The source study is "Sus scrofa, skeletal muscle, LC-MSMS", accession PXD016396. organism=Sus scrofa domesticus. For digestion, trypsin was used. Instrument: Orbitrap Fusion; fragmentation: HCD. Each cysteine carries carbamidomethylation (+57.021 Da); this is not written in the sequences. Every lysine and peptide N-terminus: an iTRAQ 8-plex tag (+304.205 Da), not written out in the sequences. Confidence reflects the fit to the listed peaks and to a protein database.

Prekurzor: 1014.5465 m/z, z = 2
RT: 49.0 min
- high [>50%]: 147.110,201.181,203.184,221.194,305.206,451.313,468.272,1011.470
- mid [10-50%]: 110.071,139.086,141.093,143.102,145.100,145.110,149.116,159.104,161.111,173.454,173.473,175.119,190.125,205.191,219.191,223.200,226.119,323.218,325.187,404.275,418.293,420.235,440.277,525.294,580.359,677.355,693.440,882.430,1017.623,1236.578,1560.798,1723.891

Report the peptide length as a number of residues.
Length: 12 residues.

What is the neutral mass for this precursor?
(m/z − 1.00728) × 2 = 2027.078 Da.

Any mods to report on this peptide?
None.

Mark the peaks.
- 451.313: y1
- 468.272: b1
- 1011.470: b6
- 525.294: b2
- 1017.623: y6
- 882.430: b5
- 580.359: y2
- 440.277: a1
- 693.440: y3
- 325.187: int PQV
- 1236.578: b8
- 1560.798: y11

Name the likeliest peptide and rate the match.
YGPMEEPQVIEK (firm, 99%)

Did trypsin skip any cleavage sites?
No, none.